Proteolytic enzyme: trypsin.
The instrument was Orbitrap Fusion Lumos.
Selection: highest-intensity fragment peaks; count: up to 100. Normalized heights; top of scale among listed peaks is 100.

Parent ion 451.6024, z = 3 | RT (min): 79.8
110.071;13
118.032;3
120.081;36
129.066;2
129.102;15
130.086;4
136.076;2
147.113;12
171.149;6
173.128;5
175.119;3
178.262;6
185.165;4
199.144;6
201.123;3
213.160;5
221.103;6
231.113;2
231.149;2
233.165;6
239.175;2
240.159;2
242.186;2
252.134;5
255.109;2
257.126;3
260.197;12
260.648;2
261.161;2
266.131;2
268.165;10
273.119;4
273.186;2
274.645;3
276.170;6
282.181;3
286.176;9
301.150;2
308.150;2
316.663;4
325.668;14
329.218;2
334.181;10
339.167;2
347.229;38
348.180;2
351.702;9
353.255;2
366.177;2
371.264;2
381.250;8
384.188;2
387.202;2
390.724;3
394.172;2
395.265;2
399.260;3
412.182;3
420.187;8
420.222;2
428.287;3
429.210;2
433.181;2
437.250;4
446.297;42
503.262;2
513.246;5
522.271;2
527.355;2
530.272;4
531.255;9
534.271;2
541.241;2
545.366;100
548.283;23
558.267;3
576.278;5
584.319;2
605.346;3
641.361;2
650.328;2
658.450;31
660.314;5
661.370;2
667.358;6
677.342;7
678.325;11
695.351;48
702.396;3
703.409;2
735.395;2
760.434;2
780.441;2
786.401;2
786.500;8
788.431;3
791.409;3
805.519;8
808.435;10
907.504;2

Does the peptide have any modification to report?
Negative.

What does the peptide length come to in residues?
12 amino acid residues.

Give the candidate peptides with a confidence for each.
FKGSQFIVVSLK
Confidence: 0.99
Could also be: none

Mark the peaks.
y1 +K at 147.113 | y2 +L at 260.197 | y3 +S at 347.229 | y4 +V at 446.297 | y5 +V at 545.366 | y5++ at 273.186 | y6 +I at 658.450 | y7 +F at 805.519 | b2 +FK at 276.170 | b4 +GS at 420.222 | b5 +Q at 548.283 | b5++ at 274.645 | b6 +F at 695.351 | b6++ at 348.180 | b7 +I at 808.435 | b8 +V at 907.504 | y1-H2O at 129.102 | y1-NH3 at 130.086 | y2-H2O at 242.186 | y3-H2O at 329.218 | y4-H2O at 428.287 | y5-H2O at 527.355 | b5-H2O at 530.272 | b5-NH3 at 531.255 | b5-NH3++ at 266.131 | b6-H2O at 677.342 | b6-NH3 at 678.325 | b7-NH3 at 791.409 | a6 at 667.358 | a7 at 780.441 | int. VV-CO at 171.149 | int. SL-CO at 173.128 | int. IV-CO at 185.165 | int. VV at 199.144 | int. SL at 201.123 | int. IV at 213.160 | int. FI-CO at 233.165 | int. GSQ-H2O at 255.109 | int. FI at 261.161 | int. VVS-H2O at 268.165 | int. GSQ at 273.119 | int. VVS at 286.176 | int. IVVS at 399.260 | int. GSQF at 420.187 | imm(F) at 120.081

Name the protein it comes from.
Structural maintenance of chromosomes protein 2 (SMC2, P38989), residues 1134 to 1145.

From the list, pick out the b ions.
b2, b4, b5, b6, b7 and b8.

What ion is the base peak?
The ion at m/z 545.366 is y5, corresponding to the last 5 residues (VVSLK), charge 1+.

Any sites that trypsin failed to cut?
1 missed: after K2.